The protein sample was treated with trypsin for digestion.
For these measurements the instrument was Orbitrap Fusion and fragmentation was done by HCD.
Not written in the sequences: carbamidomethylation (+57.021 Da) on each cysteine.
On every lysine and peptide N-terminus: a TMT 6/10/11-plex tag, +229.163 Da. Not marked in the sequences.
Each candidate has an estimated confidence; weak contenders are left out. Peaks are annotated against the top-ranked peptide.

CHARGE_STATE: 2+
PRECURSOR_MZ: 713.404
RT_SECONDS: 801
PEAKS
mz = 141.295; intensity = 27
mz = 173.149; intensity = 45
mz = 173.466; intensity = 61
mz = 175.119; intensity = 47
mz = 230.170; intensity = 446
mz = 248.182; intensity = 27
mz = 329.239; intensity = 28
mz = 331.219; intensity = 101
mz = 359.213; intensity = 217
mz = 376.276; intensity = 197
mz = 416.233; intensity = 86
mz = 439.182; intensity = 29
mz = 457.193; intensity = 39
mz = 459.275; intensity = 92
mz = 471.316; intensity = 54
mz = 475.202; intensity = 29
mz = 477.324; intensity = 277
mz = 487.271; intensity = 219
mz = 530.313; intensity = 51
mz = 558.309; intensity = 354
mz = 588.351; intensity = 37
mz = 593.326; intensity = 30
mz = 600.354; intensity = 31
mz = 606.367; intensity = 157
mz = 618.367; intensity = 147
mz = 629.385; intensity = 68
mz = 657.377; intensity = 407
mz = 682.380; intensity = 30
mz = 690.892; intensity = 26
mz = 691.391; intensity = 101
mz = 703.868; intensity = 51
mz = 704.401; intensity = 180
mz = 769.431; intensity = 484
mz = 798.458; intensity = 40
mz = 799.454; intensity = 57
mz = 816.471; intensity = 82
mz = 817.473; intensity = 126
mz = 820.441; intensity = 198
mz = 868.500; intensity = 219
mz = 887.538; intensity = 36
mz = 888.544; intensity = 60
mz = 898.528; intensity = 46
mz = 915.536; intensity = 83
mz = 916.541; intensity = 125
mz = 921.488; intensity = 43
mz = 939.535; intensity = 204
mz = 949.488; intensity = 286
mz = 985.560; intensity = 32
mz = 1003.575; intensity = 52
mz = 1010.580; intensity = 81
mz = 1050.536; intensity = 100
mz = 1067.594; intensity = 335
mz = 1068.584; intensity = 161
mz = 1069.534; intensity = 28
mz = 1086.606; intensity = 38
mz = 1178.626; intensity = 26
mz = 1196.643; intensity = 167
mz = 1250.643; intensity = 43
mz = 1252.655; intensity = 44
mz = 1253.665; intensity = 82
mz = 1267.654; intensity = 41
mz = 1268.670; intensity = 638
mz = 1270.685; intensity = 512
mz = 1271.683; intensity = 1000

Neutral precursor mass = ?
Evaluating 2 × (m/z − 1.00728) gives 1424.793 Da.

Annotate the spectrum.
intact tag = 230.170, a1 = 331.219, b1 = 359.213, y1 = 376.276, b2 = 416.233, a3 = 459.275, y2 = 477.324, b3 = 487.271, a4 = 530.313, b4 = 558.309, y3-H2O = 588.351, y3 = 606.367, a5 = 629.385, b5 = 657.377, parent-H2O^2 = 704.401, y4 = 769.431, b6 = 820.441, y5 = 868.500, a7 = 921.488, y6 = 939.535, b7 = 949.488, y7 = 1010.580, b8 = 1050.536, y8 = 1067.594

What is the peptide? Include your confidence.
EGAAVYETK
Estimated confidence: confident

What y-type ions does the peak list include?
y1, y2, y3, y4, y5, y6, y7 and y8.

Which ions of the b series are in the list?
b1, b2, b3, b4, b5, b6, b7 and b8.